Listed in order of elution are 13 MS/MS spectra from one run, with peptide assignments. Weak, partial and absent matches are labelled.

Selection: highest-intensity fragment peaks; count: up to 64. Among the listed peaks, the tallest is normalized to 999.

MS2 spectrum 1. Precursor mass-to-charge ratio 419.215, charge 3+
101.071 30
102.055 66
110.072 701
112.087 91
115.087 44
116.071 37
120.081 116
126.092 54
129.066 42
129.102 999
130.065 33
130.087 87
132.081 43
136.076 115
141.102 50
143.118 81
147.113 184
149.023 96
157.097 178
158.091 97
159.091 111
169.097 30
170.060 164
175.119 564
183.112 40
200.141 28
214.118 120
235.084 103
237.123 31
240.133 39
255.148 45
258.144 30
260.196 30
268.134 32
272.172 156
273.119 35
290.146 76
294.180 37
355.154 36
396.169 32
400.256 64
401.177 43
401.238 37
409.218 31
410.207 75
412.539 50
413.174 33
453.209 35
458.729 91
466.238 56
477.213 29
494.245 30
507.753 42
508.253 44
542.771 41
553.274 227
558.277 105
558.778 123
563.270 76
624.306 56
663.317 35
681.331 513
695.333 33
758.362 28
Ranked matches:
* (pyro)-QKEGTPAREEK, probability 25%
Fragment annotation: 129.10 [y1-H2O], 147.11 [y1], 112.09 [immonium R-NH3], 130.09 [y1-NH3], 102.06 [immonium E], 624.31 [b6], 240.13 [b2], 695.33 [b7], 101.07 [immonium Q], 258.14 [y2-H2O]

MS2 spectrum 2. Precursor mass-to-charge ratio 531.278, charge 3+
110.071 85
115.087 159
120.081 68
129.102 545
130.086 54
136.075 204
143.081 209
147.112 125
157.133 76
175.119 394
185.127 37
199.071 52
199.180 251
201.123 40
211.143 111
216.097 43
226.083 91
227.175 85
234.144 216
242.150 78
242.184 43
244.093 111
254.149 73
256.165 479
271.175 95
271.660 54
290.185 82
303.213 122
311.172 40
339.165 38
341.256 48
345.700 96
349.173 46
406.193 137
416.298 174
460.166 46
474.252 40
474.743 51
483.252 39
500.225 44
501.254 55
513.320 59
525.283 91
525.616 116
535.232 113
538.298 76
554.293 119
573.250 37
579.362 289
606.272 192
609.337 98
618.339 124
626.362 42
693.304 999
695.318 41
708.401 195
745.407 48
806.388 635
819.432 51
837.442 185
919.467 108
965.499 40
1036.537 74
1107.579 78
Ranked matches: unassigned
Seems to contain ions of: AAIISAEGDSK (2+), giving 143.08 [b2], 147.11 [y1], 234.14 [y2], 256.17 [b3], 349.17 [y3], 406.19 [y4], 535.23 [y5], 606.27 [y6], 693.30 [y7], 806.39 [y8], 919.47 [y9]

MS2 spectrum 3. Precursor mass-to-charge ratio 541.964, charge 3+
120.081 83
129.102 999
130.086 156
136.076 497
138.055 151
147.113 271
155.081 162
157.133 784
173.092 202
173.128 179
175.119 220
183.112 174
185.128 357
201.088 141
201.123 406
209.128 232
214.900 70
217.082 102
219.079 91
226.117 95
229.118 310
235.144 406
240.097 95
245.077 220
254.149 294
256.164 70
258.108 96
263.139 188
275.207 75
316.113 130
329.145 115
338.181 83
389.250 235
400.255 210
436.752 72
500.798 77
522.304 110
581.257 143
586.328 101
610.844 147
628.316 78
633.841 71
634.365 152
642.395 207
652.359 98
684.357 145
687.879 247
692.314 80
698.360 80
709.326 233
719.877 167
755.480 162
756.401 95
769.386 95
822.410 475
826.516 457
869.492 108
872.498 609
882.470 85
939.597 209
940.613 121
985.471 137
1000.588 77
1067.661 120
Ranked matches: unidentified

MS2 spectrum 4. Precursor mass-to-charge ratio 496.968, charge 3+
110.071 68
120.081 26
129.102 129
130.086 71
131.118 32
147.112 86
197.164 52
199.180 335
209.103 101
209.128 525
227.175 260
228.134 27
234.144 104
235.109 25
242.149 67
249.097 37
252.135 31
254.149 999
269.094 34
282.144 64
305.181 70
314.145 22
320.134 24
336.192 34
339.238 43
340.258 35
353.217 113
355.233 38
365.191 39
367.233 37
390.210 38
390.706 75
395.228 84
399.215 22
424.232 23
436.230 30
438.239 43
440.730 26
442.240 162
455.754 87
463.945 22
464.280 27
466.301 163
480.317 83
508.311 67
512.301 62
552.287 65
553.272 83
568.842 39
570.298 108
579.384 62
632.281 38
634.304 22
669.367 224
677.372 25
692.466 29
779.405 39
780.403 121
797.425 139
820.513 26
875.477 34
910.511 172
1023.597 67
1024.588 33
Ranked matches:
* LLQLKLRASMSTK, probability 55%
Fragment annotation: 199.18 [a2], 227.18 [b2], 129.10 [y1-H2O], 780.40 [y7], 147.11 [y1], 553.27 [y5], 390.71 [y7 2+], 130.09 [y1-NH3], 579.38 [b5-NH3], 438.24 [y8-H2O 2+], 355.23 [b3], 875.48 [y8-H2O], 692.47 [b6-NH3]

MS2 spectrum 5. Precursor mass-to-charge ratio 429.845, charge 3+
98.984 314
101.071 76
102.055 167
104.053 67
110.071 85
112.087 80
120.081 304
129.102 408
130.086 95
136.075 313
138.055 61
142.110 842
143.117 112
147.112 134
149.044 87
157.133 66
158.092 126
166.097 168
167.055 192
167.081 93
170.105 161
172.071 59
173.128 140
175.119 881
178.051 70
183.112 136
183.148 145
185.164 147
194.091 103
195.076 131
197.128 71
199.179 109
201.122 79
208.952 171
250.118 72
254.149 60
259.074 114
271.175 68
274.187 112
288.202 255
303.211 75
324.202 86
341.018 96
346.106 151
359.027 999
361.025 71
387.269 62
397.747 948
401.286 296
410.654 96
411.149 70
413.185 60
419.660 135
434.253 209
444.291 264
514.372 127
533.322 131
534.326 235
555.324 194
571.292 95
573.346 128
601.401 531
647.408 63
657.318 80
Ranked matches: no confident match

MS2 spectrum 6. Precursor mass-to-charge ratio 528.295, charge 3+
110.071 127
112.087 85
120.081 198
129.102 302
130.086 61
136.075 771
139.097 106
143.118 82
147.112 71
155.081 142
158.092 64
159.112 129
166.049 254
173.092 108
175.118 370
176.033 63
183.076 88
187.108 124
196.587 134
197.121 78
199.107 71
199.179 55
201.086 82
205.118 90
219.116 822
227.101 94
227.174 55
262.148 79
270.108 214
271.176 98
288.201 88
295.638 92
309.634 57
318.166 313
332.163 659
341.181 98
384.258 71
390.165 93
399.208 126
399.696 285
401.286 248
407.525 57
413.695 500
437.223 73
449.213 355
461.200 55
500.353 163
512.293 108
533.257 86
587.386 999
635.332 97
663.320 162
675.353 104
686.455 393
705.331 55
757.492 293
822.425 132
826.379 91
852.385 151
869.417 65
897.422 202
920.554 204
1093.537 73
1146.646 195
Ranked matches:
* SLYSALFDWIVLR, probability 55%
Fragment annotation: 136.08 [immonium Y], 175.12 [y1], 897.42 [b8], 120.08 [immonium F], 500.35 [y4], 271.18 [y2-NH3], 635.33 [b6], 288.20 [y2], 112.09 [immonium R-NH3], 158.09 [y1-NH3]

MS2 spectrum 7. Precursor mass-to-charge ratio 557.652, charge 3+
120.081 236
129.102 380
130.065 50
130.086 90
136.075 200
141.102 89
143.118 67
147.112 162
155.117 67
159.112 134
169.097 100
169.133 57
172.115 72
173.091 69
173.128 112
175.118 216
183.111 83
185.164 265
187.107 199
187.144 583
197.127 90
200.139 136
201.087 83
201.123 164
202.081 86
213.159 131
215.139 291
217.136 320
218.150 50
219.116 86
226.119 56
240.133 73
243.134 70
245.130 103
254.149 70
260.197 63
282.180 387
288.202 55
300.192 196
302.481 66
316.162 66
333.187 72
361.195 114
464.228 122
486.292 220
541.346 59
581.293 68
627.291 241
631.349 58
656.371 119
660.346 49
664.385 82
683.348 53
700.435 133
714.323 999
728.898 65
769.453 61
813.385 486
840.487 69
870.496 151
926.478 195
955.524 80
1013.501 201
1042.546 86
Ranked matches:
* TLEAEADKIGLQLAAK, probability 70%
Fragment annotation: 187.14 [a2], 129.10 [y1-H2O], 215.14 [b2], 201.12 [y2-NH3], 147.11 [y1], 200.14 [y2-H2O], 700.44 [y7], 130.09 [y1-NH3], 197.13 [b2-H2O], 664.39 [y13 2+], 728.90 [y14 2+], 218.15 [y2]

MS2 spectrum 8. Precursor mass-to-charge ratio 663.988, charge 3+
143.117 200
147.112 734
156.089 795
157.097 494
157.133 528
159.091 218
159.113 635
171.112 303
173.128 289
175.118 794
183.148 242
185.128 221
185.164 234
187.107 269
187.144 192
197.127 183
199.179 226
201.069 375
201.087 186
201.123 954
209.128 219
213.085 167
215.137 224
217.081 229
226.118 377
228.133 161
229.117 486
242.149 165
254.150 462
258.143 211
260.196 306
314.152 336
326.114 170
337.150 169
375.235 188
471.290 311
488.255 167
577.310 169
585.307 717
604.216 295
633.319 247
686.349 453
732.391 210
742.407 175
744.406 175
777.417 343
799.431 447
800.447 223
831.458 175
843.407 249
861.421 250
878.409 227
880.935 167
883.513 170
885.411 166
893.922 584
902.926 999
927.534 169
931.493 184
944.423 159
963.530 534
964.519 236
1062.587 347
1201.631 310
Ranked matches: no reliable match

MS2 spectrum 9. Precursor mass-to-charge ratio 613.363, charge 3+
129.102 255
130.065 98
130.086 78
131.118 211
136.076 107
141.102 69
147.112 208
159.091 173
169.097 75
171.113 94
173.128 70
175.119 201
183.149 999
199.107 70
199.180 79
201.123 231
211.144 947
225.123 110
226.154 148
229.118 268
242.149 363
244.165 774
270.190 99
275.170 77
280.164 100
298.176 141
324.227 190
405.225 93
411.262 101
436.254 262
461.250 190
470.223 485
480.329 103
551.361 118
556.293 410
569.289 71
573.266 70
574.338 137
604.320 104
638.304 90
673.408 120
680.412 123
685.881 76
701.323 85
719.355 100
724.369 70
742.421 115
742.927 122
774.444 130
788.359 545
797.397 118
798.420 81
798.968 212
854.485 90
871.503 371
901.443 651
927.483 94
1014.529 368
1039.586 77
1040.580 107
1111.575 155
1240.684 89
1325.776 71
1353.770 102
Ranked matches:
* LQILSLRDNDLISLPK, probability 90%
Bonds covered: 5 of 15
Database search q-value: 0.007
Fragment annotation: 244.17 [y2], 242.15 [b2], 129.10 [y1-H2O], 798.97 [y14 2+], 147.11 [y1], 226.15 [y2-H2O], 742.93 [y13 2+ isotope], 742.42 [y13 2+], 225.12 [b2-NH3], 854.49 [y15-NH3 2+], 130.09 [y1-NH3], 685.88 [y12 2+]
Looks chimeric with: LDVPISGDPAPTVIWQK (3+), giving 229.12 [b2], 275.17 [y2], 461.25 [y3], 774.44 [y6], 797.40 [b8], 871.50 [y7], 1039.59 [y9]

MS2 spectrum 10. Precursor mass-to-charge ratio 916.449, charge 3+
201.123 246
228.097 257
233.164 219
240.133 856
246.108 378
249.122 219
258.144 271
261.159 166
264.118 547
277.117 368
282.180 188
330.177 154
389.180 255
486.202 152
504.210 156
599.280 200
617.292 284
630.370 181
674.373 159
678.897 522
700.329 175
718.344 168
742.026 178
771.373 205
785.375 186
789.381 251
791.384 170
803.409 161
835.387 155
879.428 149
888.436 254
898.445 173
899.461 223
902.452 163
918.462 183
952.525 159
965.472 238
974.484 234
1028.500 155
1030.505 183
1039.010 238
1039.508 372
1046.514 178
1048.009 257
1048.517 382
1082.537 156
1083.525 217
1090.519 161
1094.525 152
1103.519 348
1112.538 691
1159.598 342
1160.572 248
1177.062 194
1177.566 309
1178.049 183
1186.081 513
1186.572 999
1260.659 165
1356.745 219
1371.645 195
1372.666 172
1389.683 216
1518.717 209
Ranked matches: unidentified

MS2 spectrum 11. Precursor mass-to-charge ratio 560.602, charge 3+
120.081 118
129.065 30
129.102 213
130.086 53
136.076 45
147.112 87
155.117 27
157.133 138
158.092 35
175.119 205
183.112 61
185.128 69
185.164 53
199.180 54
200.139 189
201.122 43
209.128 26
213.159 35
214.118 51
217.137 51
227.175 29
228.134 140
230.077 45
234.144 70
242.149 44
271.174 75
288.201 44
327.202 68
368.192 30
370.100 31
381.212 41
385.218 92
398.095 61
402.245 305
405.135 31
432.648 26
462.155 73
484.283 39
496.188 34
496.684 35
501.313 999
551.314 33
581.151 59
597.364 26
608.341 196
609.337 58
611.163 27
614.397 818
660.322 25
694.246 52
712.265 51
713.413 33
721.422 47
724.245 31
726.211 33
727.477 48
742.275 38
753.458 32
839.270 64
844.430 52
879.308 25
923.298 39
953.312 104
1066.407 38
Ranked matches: unknown

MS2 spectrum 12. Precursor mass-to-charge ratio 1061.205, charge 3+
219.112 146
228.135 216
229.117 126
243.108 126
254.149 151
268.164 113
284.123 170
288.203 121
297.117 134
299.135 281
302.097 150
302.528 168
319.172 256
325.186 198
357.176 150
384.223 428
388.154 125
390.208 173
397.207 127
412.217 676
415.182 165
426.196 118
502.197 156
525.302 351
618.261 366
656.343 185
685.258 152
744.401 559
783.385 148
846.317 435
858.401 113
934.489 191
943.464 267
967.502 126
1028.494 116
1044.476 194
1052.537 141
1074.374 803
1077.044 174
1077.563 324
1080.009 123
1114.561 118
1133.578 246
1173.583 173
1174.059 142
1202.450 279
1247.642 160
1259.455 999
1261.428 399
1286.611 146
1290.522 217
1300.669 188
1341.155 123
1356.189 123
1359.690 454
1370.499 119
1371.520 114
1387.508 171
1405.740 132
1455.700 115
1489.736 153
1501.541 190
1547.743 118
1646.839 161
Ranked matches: no confident match

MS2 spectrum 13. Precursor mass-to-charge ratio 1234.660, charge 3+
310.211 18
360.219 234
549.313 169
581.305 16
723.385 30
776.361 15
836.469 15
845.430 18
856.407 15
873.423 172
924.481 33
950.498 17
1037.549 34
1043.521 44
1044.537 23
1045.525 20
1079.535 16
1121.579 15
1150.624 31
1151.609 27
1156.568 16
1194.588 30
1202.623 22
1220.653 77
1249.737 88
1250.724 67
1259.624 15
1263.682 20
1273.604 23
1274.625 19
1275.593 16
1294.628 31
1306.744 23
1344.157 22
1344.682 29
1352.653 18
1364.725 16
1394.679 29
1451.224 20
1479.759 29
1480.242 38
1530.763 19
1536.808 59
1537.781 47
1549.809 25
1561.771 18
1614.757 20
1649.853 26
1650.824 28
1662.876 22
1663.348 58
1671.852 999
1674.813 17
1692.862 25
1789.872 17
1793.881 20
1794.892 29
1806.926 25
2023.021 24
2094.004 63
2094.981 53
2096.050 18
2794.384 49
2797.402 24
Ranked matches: no reliable match

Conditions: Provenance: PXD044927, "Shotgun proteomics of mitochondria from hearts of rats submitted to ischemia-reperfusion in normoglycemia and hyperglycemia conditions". The sample was sourced from Rattus norvegicus. Sample conditions: material: cardiac mitochondria; treatment: ex vivo ischemia-reperfusion; medium: hyperglycemic Krebs-Henseleit buffer. Digestion was done with trypsin. MS/MS acquired on Q Exactive HF.